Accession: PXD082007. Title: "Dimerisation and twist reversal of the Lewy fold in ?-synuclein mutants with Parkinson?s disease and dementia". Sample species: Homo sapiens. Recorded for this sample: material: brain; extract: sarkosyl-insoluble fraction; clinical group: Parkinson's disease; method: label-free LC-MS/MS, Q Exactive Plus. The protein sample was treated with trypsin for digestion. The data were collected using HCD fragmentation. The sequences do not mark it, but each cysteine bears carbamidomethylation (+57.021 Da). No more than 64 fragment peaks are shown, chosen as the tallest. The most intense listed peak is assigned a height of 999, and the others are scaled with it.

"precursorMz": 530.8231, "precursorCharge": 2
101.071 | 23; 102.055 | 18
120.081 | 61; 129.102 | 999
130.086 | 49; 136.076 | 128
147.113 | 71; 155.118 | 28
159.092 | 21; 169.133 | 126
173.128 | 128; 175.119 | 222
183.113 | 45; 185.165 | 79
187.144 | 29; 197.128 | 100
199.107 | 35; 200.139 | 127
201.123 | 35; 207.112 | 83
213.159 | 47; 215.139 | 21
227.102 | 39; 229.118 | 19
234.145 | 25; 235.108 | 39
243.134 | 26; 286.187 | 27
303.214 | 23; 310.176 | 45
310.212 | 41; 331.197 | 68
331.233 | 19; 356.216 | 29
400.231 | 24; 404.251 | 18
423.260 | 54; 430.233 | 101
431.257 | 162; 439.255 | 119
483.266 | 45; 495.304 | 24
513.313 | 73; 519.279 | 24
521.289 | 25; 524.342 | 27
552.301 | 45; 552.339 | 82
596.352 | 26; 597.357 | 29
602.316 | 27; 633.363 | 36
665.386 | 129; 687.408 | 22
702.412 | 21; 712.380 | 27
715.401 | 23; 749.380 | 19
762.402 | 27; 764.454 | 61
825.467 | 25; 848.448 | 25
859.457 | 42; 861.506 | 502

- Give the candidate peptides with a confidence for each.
  AKPVIELYK
Confidence in the match: 0.99

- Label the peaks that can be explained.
  102.055 (Imm-E), 129.102 (y1-H2O), 130.086 (y1-NH3), 136.076 (Imm-Y), 147.113 (y1), 183.113 (b2-NH3), 200.139 (b2), 310.176 (y2), 310.212 (int. PVI), 356.216 (int. IEL), 423.260 (y3), 431.257 (y7++), 439.255 (int. PVIE), 495.304 (y8++), 519.279 (int. IELY), 552.301 (y4), 552.339 (int. PVIEL), 665.386 (y5), 715.401 (int. PVIELY), 764.454 (y6), 861.506 (y7)